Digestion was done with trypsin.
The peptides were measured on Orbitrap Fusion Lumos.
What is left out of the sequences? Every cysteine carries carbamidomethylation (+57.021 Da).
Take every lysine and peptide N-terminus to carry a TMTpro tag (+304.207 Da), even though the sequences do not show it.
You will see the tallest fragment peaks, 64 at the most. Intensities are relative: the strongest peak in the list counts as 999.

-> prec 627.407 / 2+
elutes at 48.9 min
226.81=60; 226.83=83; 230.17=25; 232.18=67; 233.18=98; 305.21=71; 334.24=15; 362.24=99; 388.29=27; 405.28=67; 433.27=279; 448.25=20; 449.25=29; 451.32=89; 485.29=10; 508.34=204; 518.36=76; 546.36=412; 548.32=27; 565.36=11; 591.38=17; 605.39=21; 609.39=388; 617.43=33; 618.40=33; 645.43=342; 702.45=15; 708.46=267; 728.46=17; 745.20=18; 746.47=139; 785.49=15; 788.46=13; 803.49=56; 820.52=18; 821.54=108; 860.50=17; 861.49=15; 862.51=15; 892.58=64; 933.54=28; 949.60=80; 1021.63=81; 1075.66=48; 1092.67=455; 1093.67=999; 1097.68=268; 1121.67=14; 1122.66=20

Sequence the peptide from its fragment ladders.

The uncharged mass of the precursor at m/z 627.407 (2+) is 1252.799 Da.

With water plus a proton (19.018) as the starting point, the y ladder from the C-terminus reads:
y1 451.32: +432.30 = K(+304.21)
y2 508.34: +57.02 = G
y3 609.39: +101.05 = T
y4 708.46: +99.07 = V
y5 821.54: +113.08 = L/I
y6 892.58: +71.04 = A
Last y ion to whole peptide (MH+): 361.23 = G with the terminal +304.21

From a start of one proton (1.007), the b ions read from the N-terminal end:
b1 362.24: +361.23 = G with the terminal +304.21
b2 433.27: +71.03 = A
b3 546.36: +113.09 = L/I
b4 645.43: +99.07 = V
b5 746.47: +101.04 = T
b6 803.49: +57.02 = G
From the last b ion to the whole peptide (MH+, less water): 432.31 = K(+304.21)

Assigned peptide GAIVTGK, theoretical mass 1252.800 Da. The mass differences alone cannot distinguish L from I.

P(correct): 0.99
Matched peaks: 451.32 y1; 508.34 y2; 609.39 y3; 708.46 y4; 821.54 y5; 892.58 y6; 362.24 b1; 433.27 b2; 546.36 b3; 645.43 b4; 746.47 b5; 803.49 b6; 591.38 y3-H2O; 728.46 b5-H2O; 785.49 b6-H2O; 334.24 a1; 405.28 a2; 518.36 a3; 617.43 a4; 618.40 p-H2O++; 305.21 intact tag